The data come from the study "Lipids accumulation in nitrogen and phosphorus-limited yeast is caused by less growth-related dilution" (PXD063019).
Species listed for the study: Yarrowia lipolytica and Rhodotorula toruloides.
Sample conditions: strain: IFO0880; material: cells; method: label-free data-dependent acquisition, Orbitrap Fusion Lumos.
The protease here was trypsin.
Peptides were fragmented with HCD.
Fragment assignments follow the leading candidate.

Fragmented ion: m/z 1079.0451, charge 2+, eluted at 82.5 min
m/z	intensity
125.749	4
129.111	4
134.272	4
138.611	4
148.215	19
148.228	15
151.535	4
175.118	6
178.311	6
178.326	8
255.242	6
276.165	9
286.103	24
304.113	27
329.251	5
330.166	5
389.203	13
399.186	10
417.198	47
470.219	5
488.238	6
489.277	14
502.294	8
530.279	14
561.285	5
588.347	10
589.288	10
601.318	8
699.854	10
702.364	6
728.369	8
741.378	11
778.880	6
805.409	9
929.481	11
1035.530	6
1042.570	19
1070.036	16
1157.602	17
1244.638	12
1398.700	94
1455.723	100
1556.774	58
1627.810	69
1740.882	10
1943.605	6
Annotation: y1 175.12, y2 276.17, y4 489.28, y5 588.35, y7 929.48, y8 1042.57, y9 1157.60, y10 1244.64, y12 1398.70, y12++ 699.85, y13 1455.72, y13++ 728.37, y14 1556.77, y14++ 778.88, y15 1627.81, y16 1740.88, y19++ 1035.53, b3 304.11, b4 417.20, b5 530.28, b6 601.32, b7 702.36, y15-H2O++ 805.41, b3-H2O 286.10, b4-H2O 399.19, b8-H2O 741.38, a4 389.20, parent-H2O++ 1070.04, int SEI 330.17
Putative peptide: SSEIIATGPGSDLC[+125.0477]IVNVTR
Estimated confidence: firm
Next best: none
Molecular formula: C91H153N25O33S | Mass error: -1.2 ppm | Intensity explained: 84% | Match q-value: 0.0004 | Observed mass: 2156.076 Da | Residues the ladder does not order: S2-E3, P9-G10, C14-I15, N17-V18